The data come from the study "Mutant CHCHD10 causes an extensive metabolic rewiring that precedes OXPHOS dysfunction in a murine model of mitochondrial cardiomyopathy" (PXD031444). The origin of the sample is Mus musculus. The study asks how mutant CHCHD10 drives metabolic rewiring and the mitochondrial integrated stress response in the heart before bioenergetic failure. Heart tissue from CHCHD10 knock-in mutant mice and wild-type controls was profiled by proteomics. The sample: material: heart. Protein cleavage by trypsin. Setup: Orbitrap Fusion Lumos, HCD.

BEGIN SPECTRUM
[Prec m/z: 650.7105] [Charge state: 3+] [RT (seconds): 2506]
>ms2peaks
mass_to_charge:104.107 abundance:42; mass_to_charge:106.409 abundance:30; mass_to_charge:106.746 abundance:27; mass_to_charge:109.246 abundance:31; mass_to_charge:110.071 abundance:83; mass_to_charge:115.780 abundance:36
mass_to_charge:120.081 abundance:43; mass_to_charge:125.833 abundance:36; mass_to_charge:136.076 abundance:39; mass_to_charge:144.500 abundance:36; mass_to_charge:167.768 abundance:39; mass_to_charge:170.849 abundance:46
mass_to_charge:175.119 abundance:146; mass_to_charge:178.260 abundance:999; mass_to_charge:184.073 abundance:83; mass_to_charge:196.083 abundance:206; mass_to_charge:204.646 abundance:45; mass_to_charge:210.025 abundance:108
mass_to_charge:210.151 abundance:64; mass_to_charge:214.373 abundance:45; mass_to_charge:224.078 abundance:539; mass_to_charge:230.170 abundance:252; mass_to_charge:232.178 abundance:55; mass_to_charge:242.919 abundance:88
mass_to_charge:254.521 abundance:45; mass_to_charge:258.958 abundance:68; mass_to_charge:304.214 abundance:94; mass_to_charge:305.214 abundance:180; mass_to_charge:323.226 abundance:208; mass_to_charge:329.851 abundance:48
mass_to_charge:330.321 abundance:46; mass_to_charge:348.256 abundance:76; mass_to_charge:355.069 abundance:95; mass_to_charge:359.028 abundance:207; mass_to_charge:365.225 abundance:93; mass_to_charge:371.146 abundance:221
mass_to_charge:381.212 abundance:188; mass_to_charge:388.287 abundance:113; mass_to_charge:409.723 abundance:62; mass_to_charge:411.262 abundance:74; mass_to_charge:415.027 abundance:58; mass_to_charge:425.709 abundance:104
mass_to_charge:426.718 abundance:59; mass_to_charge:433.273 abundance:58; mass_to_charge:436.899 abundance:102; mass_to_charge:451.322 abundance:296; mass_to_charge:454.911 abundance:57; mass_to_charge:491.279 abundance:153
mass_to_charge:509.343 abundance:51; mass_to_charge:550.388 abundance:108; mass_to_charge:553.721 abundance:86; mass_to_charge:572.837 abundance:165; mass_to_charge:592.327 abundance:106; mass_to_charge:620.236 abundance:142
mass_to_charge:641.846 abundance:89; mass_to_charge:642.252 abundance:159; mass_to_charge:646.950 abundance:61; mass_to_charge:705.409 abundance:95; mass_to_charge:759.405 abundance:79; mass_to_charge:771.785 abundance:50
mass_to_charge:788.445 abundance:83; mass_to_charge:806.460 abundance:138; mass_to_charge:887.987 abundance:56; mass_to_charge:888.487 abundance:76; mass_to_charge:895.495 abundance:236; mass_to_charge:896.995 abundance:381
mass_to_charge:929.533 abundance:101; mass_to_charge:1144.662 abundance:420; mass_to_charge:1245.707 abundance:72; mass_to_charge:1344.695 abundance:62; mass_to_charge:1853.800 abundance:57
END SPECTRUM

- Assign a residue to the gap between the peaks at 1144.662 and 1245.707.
  The gap comes to 101.045. The residue that fits is threonine (T), residue mass 101.048.

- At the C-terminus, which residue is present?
  Lysine (K)

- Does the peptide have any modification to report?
  Yes. Modification entry: a TMTpro tag on the N-terminus and a TMTpro tag on K12.

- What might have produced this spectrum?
  (tmtpro)-ADTLTPPEVDRK(tmtpro)
Estimated confidence: 0.99
Could also be: nothing close

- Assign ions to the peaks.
  y2++ = 304.214, whole tag = 305.214, a1+ = 348.256, y4++ = 411.262, y1+ = 451.322, b2+ = 491.279, y7++ = 572.837, b3+ = 592.327, b4+ = 705.409, b5-H2O+ = 788.445, b5+ = 806.460, y7+ = 1144.662, y8+ = 1245.707

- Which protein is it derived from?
  Septin-4 (Septin4, P28661), residues 291 to 302.